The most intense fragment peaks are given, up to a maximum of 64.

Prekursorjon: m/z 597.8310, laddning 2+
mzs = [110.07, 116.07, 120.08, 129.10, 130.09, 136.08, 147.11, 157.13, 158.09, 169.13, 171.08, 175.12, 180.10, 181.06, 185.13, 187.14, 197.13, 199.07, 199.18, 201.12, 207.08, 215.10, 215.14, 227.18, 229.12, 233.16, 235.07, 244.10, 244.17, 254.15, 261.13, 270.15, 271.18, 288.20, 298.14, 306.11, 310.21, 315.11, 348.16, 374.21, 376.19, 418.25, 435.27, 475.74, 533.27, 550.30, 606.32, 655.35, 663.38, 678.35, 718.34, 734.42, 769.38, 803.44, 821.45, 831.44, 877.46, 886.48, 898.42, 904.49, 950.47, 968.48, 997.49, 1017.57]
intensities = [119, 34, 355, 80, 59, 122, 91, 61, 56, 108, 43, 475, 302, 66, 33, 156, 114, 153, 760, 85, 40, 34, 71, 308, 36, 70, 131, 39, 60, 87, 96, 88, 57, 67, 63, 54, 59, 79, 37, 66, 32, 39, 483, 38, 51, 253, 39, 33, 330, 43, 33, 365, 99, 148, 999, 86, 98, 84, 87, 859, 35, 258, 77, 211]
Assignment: ILM(ox)SALDFLR (0.99)
Theoretical neutral mass: 1193.6478 Da
Intensity explained: 72%
Cleavages seen: 8 of 9
Observed mass: 1193.647 Da
Residues the ladder does not order: none
Identified fragments: 175.12 -> y1, 288.20 -> y2, 435.27 -> y3, 550.30 -> y4, 663.38 -> y5, 734.42 -> y6, 821.45 -> y7, 968.48 -> y8, 227.18 -> b2, 374.21 -> b3, 158.09 -> y1-NH3, 271.18 -> y2-NH3, 418.25 -> y3-NH3, 533.27 -> y4-NH3, 803.44 -> y7-H2O, 904.49 -> y8-CH4SO, 950.47 -> y8-H2O, 475.74 -> y8-H2O++, 1017.57 -> y9-CH4SO, 310.21 -> b3-CH4SO, 199.18 -> a2, 157.13 -> AL-CO internal, 185.13 -> AL internal, 201.12 -> LD-CO internal, 207.08 -> M(ox)S-CO internal, 229.12 -> LD internal, 235.07 -> M(ox)S internal, 261.13 -> LM(ox) internal, 306.11 -> M(ox)SA internal, 348.16 -> LM(ox)S internal, 376.19 -> LDF internal, 120.08 -> immonium F

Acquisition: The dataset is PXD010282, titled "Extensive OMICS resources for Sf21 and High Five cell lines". The study's record names Spodoptera frugiperda and Trichoplusia ni. Proteolysis was carried out with trypsin. Where isotope peaks gave a fragment's charge, it was converted to its singly charged m/z.